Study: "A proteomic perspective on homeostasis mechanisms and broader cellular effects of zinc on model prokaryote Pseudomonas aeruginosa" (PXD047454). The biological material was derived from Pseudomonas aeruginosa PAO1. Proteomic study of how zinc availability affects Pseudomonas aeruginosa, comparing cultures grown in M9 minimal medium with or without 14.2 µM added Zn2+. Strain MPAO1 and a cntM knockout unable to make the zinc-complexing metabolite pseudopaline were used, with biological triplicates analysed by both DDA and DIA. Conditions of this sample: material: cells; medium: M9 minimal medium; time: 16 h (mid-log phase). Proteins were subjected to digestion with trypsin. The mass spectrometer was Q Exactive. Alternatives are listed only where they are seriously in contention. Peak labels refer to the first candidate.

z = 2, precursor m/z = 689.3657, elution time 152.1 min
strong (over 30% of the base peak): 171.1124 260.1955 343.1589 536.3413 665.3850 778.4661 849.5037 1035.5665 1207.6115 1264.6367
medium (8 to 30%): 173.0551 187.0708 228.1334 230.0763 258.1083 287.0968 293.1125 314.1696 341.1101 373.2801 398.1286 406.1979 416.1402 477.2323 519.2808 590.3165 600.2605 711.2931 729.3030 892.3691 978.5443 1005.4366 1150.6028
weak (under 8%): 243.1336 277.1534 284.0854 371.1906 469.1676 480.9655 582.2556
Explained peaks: y2 at 260.1955; y3 at 373.2801; y4 at 536.3413; y5 at 665.3850; y6 at 778.4661; y7 at 849.5037; y8 at 978.5443; y9 at 1035.5665; y10 at 1150.6028; y11 at 1207.6115; y12 at 1264.6367; b2 at 171.1124; b3 at 228.1334; b4 at 343.1589; b7 at 600.2605; b10 at 1005.4366; b7-18 at 582.2556; int GD at 173.0551; int GE at 187.0708; int GGD at 230.0763; int IE at 243.1336; int GEA at 258.1083; int YL at 277.1534; int GGDG at 287.0968; int EY at 293.1125; int EAI at 314.1696; int GEAI at 371.1906; int IEY at 406.1979; int AIEY at 477.2323; int IEYL at 519.2808
First choice: IGGDGEAIEYLLK
Estimated confidence: high, 99%
Modifications: none | Chemical formula: C62H100N14O21 | Bonds covered: 11 of 12 | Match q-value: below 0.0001 | Source protein: Aminoglycoside phosphotransferase domain-containing protein (PA4701, Q9HV96) | Location: 93-105 | Measured neutral mass: 1376.717 Da